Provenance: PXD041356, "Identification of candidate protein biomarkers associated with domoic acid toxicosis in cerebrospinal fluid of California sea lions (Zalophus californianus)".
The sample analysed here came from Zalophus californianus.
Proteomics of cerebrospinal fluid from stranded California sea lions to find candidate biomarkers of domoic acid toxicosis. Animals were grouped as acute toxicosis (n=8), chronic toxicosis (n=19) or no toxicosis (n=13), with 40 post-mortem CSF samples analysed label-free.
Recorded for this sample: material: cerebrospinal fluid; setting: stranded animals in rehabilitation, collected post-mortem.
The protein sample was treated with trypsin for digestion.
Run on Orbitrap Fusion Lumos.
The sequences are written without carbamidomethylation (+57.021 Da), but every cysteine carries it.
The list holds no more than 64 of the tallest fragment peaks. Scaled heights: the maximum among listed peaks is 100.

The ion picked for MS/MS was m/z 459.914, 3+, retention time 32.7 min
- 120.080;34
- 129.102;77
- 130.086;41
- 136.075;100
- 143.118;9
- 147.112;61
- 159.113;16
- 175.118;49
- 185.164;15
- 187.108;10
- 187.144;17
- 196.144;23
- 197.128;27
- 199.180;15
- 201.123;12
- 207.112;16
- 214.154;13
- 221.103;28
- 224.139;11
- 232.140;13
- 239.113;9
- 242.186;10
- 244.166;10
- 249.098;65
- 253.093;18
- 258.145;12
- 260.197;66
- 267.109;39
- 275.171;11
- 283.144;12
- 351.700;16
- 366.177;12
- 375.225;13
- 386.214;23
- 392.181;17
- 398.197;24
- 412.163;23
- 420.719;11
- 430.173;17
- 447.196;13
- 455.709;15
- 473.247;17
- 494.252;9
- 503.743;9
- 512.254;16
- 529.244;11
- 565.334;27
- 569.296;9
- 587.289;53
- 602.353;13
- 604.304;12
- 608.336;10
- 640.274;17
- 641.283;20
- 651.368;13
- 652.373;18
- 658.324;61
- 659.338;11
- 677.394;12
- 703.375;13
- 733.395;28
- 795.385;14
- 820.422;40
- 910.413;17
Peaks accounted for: 175.118 y1, 214.154 a2, 224.139 b2-H2O, 351.700 b6-H2O^2, 366.177 int. IDH, 386.214 y3, 398.197 y7^2, 447.196 y8-NH3^2, 455.709 y8^2, 473.247 y4, 503.743 y9-NH3^2, 512.254 y9^2, 565.334 b5-H2O, 587.289 y5, 658.324 y6, 703.375 b6-NH3, 795.385 y7, 910.413 y8
Sequences that fit:
  QLLIDHANSPNR (99%)
Mods: none | Formula: C58H96N20O19 | Calculated mass: 1376.7161 Da | Backbone bonds with an ion: 8 of 11 | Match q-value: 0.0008 | From protein: Trifunctional enzyme subunit alpha, mitochondrial (HADHA, A0A6J2FJ05) | Position in protein: 748-759 | Neutral mass: 1376.720 Da | Peptide ends: one end was not made by the enzyme | Order not fixed by the main ion series: Q1-L3, P10-N11